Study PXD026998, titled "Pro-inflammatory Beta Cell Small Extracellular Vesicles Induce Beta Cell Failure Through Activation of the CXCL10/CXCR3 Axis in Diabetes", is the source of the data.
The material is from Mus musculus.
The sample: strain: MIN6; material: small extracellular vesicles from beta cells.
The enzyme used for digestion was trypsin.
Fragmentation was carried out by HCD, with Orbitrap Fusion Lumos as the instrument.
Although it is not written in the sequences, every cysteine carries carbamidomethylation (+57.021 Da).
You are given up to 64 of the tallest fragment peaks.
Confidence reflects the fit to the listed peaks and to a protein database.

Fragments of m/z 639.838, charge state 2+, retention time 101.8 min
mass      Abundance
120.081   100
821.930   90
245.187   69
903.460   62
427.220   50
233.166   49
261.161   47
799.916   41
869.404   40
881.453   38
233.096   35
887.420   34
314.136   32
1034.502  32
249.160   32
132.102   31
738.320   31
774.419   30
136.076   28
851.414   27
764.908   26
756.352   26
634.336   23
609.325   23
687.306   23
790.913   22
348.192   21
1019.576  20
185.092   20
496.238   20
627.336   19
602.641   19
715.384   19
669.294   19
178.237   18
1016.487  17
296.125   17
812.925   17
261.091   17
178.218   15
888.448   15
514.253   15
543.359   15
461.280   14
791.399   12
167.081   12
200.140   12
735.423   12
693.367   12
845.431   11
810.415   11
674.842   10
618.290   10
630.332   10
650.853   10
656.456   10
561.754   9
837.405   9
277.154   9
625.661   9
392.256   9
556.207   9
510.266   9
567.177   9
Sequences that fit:
- EMPSEISIFLL, probability 99%
Mods: none
Calculated mass: 1277.6577 Da
Backbone bonds with an ion: 5 of 10
Protein match: Pigment epithelium-derived factor (SERPINF1, Q95121)
Position in protein: 196-206
Taxon: Bos taurus
Neutral mass: 1277.661 Da
Termini: one end was not made by the enzyme
Stretches of unproven order: E1-M2, P3-I6, S7-I8
Ion assignments: 132.102: y1, 245.187: y2, 392.256: y3, 261.091: b2, 687.306: b6, 887.420: b8, 556.207: b5-H2O, 669.294: b6-H2O, 869.404: b8-H2O, 1016.487: b9-H2O, 233.096: a2, 296.125: internal-PSE-H2O, 314.136: internal-PSE, 348.192: internal-SIF, 427.220: internal-PSEI, 461.280: internal-ISIF, 514.253: internal-PSEIS, 627.336: internal-PSEISI, 120.081: imm(F)